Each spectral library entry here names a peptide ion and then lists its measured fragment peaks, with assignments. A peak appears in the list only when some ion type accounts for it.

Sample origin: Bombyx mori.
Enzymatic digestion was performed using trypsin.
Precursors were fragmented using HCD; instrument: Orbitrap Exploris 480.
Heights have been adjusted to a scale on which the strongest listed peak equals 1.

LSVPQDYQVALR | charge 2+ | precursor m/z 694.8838
BEGIN PEAKS
157.134 (0.04) internal AL-CO
158.093 (0.02) y1-NH3+
169.134 (0.02) internal VP-CO
171.113 (0.05) internal VA
173.129 (0.09) a2+
175.120 (0.15) y1+
183.113 (0.11) b2-H2O+
185.128 (0.03) internal AL
197.129 (0.03) internal VP
198.125 (0.09) internal PQ-CO
201.124 (0.20) b2+
226.119 (0.25) internal PQ
271.177 (0.02) y2-NH3+
282.182 (0.10) b3-H2O+
288.203 (0.04) y2+
292.130 (0.02) internal YQ
299.174 (0.03) internal QVA
341.146 (0.14) internal PQD
359.241 (0.10) y3+
458.309 (0.09) y4+
487.758 (0.06) y8-H2O++
496.763 (0.02) y8++
504.209 (0.03) internal PQDY
536.777 (0.18) y9-NH3++
545.290 (0.57) y9++
586.369 (0.10) y5+
632.268 (0.04) internal PQDYQ
731.340 (0.04) internal PQDYQV
749.433 (0.28) y6+
864.460 (0.53) y7+
974.509 (0.02) y8-H2O+
975.497 (0.11) y8-NH3+
992.519 (0.33) y8+
1072.553 (0.04) y9-NH3+
1089.572 (1.00) y9+
1188.643 (0.03) y10+
1275.662 (0.02) y11+
END PEAKS
Probability correct: 0.99

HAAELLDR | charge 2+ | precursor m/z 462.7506
BEGIN PEAKS
102.055 (0.03) imm. E
110.072 (1.00) imm. H
112.087 (0.04) imm. R-NH3
115.087 (0.03) internal AA-CO
143.082 (0.02) internal AA
158.093 (0.05) y1-NH3+
175.119 (0.34) y1+
181.109 (0.25) a2+
205.098 (0.02) b4++
209.104 (0.36) b2+
262.131 (0.06) b3-H2O+
272.126 (0.03) internal AAE
273.120 (0.03) y2-NH3+
314.171 (0.03) internal AEL
385.212 (0.02) internal AAEL
386.206 (0.02) y3-NH3+
453.742 (0.04) p-H2O++
516.316 (0.07) y4+
645.360 (0.07) y5+
716.396 (0.40) y6+
787.433 (0.45) y7+
END PEAKS
Probability correct: 0.99

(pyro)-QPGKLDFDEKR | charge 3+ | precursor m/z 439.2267
BEGIN PEAKS
155.082 (0.23) internal PG
158.093 (0.14) y1-NH3+
175.119 (1.00) y1+
181.098 (0.35) a2+
186.124 (0.60) internal GK
201.124 (0.13) internal LD-CO
207.627 (0.74) y3-H2O++
209.093 (0.30) b2+
216.632 (0.18) y3++
229.120 (0.13) internal LD
258.146 (0.10) internal EK
274.148 (0.09) y4++
303.215 (0.37) y2+
339.169 (0.08) y5-NH3++
347.680 (0.27) y5++
394.208 (0.11) b4+
432.258 (0.42) y3+
461.736 (0.08) y7++
489.283 (0.19) b5-H2O+
507.295 (0.16) b5+
547.285 (0.55) y4+
554.294 (0.13) y9++
622.322 (0.46) b6+
694.354 (0.19) y5+
809.381 (0.22) y6+
922.460 (0.10) y7+
END PEAKS
Probability correct: 0.99